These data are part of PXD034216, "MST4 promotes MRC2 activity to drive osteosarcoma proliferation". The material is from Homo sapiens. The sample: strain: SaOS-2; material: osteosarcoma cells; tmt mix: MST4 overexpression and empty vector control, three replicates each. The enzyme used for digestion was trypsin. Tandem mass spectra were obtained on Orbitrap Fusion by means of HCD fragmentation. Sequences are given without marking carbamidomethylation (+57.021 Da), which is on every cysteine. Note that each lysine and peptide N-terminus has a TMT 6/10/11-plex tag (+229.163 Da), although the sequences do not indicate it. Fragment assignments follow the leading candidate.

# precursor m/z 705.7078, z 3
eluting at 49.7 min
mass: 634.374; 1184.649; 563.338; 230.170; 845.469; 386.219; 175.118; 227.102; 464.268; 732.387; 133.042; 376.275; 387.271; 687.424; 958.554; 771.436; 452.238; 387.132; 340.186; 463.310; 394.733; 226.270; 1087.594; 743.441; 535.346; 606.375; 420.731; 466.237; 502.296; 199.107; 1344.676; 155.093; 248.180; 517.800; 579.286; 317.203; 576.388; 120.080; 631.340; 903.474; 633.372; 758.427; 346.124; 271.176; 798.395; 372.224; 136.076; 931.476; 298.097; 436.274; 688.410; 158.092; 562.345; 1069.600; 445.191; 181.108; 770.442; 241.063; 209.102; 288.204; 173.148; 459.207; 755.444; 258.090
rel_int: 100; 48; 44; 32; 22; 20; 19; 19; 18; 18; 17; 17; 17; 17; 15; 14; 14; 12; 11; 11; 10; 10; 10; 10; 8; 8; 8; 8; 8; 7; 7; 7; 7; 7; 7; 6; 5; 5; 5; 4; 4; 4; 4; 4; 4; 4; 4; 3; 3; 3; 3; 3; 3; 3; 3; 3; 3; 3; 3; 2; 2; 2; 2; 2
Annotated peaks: 175.118 (y1); 288.204 (y2); 387.271 (y3); 502.296 (y4); 631.340 (y5); 732.387 (y6); 845.469 (y7); 958.554 (y8); 1087.594 (y9); 1184.649 (y10); 1344.676 (y11); 317.203 (b1); 464.268 (b2); 563.338 (b3); 634.374 (b4); 771.436 (b5); 386.219 (b5 2+); 931.476 (b6); 466.237 (b6 2+); 579.286 (b8 2+); 158.092 (y1-NH3); 271.176 (y2-NH3); 1069.600 (y9-H2O); 798.395 (b12-H2O 2+); 436.274 (a2); 535.346 (a3); 743.441 (a5); 903.474 (a6); 181.108 (AH-CO internal); 199.107 (PE-CO internal); 209.102 (AH internal); 227.102 (PE internal); 258.090 (CP internal); 298.097 (HC internal); 340.186 (PEL internal); 346.124 (TED internal); 387.132 (CPE internal); 445.191 (TEDV internal); 459.207 (LTED internal); 120.080 (imm(F)); 133.042 (imm(C(cam))); 230.170 (intact tag)
Best match: SFVAHCPELLTEDVIR (confident)
Mods: only the fixed ones
Precursor mass error: -0.8 ppm
Matched intensity: 78%
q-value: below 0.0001
Protein: HEAT repeat-containing protein 5B (HEATR5B, Q9P2D3)
Location: 620-635
Taxon: Homo sapiens
Observed mass: 2114.102 Da
Order not fixed by the main ion series: none